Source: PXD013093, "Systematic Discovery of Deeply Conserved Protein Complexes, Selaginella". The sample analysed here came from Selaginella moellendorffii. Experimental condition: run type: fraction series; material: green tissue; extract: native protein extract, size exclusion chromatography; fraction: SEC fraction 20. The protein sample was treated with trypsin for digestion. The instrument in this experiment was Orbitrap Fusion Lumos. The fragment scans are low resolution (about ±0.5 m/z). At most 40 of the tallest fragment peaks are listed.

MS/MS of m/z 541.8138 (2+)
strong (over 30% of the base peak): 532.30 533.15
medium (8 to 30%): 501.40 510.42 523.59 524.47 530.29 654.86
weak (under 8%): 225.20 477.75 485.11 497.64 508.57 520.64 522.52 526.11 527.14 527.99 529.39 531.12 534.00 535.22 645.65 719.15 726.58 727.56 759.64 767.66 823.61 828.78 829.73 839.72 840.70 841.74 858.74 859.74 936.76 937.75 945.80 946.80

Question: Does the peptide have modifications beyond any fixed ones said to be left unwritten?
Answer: None to report.

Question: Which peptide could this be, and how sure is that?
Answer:
  HSVSGEIIIK | 98%

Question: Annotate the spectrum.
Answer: 533.15 parent-H2O^2 | 841.74 y_8-NH3 | 858.74 y_8 | 945.80 y_9 | 823.61 b_8 | 759.64 y_7 | 946.80 y_9 13C | 859.74 y_8 13C | 225.20 b_2 | 936.76 b_9

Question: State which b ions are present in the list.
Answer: b2, b8 and b9.

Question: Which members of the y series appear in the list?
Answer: y7, y8 and y9.